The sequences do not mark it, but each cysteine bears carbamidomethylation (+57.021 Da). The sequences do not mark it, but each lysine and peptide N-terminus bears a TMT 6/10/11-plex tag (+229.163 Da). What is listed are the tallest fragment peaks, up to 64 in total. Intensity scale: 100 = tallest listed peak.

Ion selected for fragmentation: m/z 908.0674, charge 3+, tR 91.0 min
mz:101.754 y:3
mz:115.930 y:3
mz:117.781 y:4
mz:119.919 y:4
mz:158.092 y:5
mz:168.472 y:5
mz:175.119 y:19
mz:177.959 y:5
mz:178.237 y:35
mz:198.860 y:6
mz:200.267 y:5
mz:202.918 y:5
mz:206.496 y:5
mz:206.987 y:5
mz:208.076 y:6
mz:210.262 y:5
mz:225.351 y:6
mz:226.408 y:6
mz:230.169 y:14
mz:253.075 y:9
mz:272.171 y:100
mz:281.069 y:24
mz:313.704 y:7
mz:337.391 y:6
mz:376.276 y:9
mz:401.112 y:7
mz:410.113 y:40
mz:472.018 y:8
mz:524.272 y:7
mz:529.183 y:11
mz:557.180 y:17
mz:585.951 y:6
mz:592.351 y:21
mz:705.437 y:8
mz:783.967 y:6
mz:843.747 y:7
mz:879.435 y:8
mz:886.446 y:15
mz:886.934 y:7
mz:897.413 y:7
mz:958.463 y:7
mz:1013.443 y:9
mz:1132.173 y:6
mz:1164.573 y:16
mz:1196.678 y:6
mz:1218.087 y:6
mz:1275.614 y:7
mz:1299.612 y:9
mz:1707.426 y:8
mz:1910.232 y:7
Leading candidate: FM(ox)CNVDCQEEPDSCISEK
Probability: 0.90
Close rivals: none in contention
Mods: oxidation on M2; Intensity explained: 16%; Observed mass: 2721.180 Da
Fragment assignments: 230.17: cleaved tag | 376.28: y1 | 524.27: b2 | 592.35: y3 | 705.44: y4 | 897.41: b5 | 1164.57: y8 | 1275.61: y9-H2O

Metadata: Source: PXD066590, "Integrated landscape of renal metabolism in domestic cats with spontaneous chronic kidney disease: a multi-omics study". Derived from Felis catus. Conditions of this sample: material: kidney cortex. Proteolysis: trypsin. Instrument: Orbitrap Fusion Lumos.